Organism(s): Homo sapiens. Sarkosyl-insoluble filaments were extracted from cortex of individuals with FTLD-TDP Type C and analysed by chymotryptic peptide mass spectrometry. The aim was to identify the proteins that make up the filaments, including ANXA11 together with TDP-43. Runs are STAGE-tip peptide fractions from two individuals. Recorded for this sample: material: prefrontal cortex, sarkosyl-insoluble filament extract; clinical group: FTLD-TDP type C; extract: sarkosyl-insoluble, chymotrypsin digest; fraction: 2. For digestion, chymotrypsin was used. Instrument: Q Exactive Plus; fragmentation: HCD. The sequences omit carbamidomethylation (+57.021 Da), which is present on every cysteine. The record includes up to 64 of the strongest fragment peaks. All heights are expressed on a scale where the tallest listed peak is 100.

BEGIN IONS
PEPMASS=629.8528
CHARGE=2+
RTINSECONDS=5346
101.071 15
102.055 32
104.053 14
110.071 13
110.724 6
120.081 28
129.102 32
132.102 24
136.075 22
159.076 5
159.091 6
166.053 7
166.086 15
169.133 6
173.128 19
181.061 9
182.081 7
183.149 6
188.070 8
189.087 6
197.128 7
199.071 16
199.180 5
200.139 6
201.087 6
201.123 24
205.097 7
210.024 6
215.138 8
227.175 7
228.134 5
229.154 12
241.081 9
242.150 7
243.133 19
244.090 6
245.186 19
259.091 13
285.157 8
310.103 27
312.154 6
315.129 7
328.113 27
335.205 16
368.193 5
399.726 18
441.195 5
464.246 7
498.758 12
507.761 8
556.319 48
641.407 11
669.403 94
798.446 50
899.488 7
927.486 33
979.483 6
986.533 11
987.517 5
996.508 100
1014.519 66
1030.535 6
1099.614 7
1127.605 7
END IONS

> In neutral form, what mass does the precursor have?
1257.691 Da, which is the difference m/z − 1.00728 multiplied by 2.

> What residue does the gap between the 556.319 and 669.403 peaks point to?
The spacing comes out at 113.084. That corresponds to leucine or isoleucine (L/I), residue mass 113.084.

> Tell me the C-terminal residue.
Leucine or isoleucine (L/I).

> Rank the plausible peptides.
RISAGAIEESIL
Confidence: 99%

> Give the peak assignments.
102.06	E immonium
132.10	y1
159.08	int(SA)
173.13	int(IS-CO)
201.12	int(IS)
215.14	int(IE-CO)
227.18	y2-H2O
241.08	int(EE-H2O)
242.15	int(GAI)
243.13	int(IE)
245.19	y2
259.09	int(EE)
335.21	b7++
399.73	b8++
464.25	b9++
498.76	b10-H2O++
507.76	b10++
556.32	b6
641.41	a7
669.40	b7
798.45	b8
899.49	a9
927.49	b9
996.51	b10-H2O
1014.52	b10
1099.61	a11
1127.61	b11

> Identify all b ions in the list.
b6, b7, b8, b9, b10 and b11.

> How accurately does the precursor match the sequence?
Compared with the calculated m/z (629.8537), the error amounts to -1.4 ppm.